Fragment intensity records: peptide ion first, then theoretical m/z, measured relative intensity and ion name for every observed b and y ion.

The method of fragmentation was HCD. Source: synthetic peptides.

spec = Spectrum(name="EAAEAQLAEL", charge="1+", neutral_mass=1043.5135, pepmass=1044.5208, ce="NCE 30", mz=[201.09,272.12,401.17,472.20,573.32,600.26,713.35], intensity=[60.0,100.0,45.0,37.0,20.0,62.0,65.0], assignment=["b2","b3","b4","b5","y5","b6","b7"])

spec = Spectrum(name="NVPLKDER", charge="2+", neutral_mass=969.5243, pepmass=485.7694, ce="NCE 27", mz=[175.12,214.12,304.16,379.21,419.19,428.75,547.28,660.37,667.38,757.42], intensity=[2.0,18.0,25.0,100.0,2.0,3.0,5.0,3.0,10.0,74.0], assignment=["y1","b2","y2","y6++","y3","y7++","y4","y5","b6","y6"])

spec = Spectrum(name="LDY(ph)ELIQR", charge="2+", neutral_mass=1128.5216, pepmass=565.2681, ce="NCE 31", mz=[175.12,229.12,303.18,416.26,472.15,508.73,529.35,601.19,658.39,714.27,827.36,901.42,1016.44], intensity=[23.0,25.0,43.0,46.0,23.0,7.0,39.0,29.0,35.0,10.0,1.0,71.0,100.0], assignment=["y1","b2","y2","y3","b3","y7++","y4","b4","y5","b5","b6","y6","y7"])

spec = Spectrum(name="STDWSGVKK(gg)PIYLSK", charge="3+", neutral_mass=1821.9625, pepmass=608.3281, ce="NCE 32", mz=[147.11,189.09,234.14,304.11,347.23,360.72,481.79,510.29,545.83,595.37,623.88,667.40,720.43,760.44,817.95,868.47,962.57,1090.66,1246.75,1333.78], intensity=[28.0,36.0,36.0,14.0,22.0,7.0,4.0,21.0,18.0,11.0,38.0,86.0,65.0,60.0,100.0,11.0,22.0,16.0,5.0,5.0], assignment=["y1","b2","y2","b3","y3","y6++","y7++","y4","y8++","y9++","y10++","y11++","y6","y12++","y13++","y14++","y7","y8","y10","y11"])

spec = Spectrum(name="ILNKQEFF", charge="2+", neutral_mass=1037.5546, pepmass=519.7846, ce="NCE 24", mz=[166.09,227.18,313.15,437.25,698.35,726.41,812.39,873.48,925.48], intensity=[26.0,42.0,13.0,13.0,13.0,38.0,100.0,44.0,30.0], assignment=["y1","b2","y2","b7++","y5","b6","y6","b7","y7"])

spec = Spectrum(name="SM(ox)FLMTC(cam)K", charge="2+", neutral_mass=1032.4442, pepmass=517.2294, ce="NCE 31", mz=[147.11,235.07,307.14,382.14,408.19,473.71,495.23,539.23,652.32,799.38], intensity=[8.0,57.0,31.0,19.0,39.0,3.0,4.0,44.0,38.0,100.0], assignment=["y1","b2","y2","b3","y3","y7++","b4","y4","y5","y6"])

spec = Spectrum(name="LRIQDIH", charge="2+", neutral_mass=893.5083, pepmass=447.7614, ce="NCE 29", mz=[156.08,269.16,270.19,313.68,511.34,625.33,626.36,739.45], intensity=[59.0,26.0,3.0,2.0,3.0,3.0,100.0,22.0], assignment=["y1","y2","b2","b5++","b4","y5","b5","b6"])

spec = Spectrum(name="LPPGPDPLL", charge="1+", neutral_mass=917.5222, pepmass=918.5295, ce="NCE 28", mz=[211.14,308.20,342.24,365.22,554.32,577.30,611.34,674.35,708.39,787.43,805.45], intensity=[15.0,2.0,9.0,2.0,8.0,32.0,3.0,4.0,59.0,13.0,100.0], assignment=["b2","b3","y3","b4","y5","b6","y6","b7","y7","b8","y8"])

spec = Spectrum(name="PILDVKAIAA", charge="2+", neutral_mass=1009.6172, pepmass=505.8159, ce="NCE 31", mz=[161.09,211.14,274.18,324.23,333.71,345.21,369.23,425.77,439.26,457.29,461.29,473.31,538.32,572.38,666.42,687.40,737.46,800.49,850.54,913.57,921.58], intensity=[27.0,100.0,3.0,14.0,2.0,2.0,16.0,12.0,26.0,3.0,6.0,14.0,16.0,18.0,12.0,23.0,24.0,69.0,10.0,13.0,3.0], assignment=["y2","b2","y3","b3","b6++","y4","b7++","b8++","b4","y9++","b9++","y5","b5","y6","b6","y7","b7","y8","b8","y9","b9"])

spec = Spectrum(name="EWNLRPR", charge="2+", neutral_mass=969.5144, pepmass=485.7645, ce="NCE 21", mz=[175.12,272.17,316.13,328.20,421.24,428.27,430.17,541.36,655.40,699.36,796.41], intensity=[7.5,22.6,5.4,5.4,100.0,4.3,3.2,5.4,7.5,12.9,5.4], assignment=["y1","y2","b2","y5++","y6++","y3","b3","y4","y5","b5","b6"])